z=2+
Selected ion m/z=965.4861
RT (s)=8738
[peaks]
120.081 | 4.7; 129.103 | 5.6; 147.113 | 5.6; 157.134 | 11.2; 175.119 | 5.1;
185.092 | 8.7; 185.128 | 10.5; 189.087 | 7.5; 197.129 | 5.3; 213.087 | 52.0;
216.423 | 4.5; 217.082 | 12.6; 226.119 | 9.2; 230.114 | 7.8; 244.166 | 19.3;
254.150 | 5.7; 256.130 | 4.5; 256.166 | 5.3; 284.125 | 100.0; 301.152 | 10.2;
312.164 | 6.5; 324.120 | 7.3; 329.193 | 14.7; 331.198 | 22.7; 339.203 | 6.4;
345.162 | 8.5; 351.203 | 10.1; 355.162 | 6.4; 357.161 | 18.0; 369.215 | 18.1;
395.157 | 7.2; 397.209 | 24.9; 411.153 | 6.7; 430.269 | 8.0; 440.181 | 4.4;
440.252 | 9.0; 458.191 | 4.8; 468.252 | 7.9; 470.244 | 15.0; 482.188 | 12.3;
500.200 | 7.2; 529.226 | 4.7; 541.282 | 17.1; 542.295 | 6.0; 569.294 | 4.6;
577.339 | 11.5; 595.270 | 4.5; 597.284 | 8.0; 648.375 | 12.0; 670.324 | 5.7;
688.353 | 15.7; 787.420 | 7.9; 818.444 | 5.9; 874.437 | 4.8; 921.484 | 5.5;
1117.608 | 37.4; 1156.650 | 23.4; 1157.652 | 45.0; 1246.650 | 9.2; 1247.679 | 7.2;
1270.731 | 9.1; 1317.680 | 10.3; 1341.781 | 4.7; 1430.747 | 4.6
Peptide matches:
#1 SEPDALAEPVC(+57.02)IAFVSPK	firm, 99%
Mods: carbamidomethylation on C11
Precursor mass error: +1.2 ppm
Backbone bonds with an ion: 12 of 17
Residues whose order the peaks leave open: S1-E2, P3-A5, P9-V10, C11-I12
Peak assignments:
ion	m/z
y1	147.113
y2	244.166
y3	331.198
y4	430.269
y5	577.339
y6	648.375
y8	921.484
y10	1117.608
y11	1246.650
y12	1317.680
y13	1430.747
b2	217.082
b5	500.200
y1-H2O	129.103
b4-H2O	411.153
b5-H2O	482.188
b6-H2O	595.270
a2	189.087
int ALA	256.166
int PDA	284.125
int C(+57.02)IA	345.162
int PVC(+57.02)	357.161
int PDAL	397.209
int PVC(+57.02)I	470.244
int PVC(+57.02)IA	541.282
int PVC(+57.02)IAF	688.353
immonium F	120.081

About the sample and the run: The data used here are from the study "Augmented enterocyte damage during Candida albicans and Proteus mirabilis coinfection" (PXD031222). The study covers Candida albicans and Proteus mirabilis HI4320. The sample: strain: HI4320; medium: KBM cell culture medium; treatment: none (unconditioned medium); time: 5 h. The proteins had been digested by trypsin. The mass spectrometer was Q Exactive HF.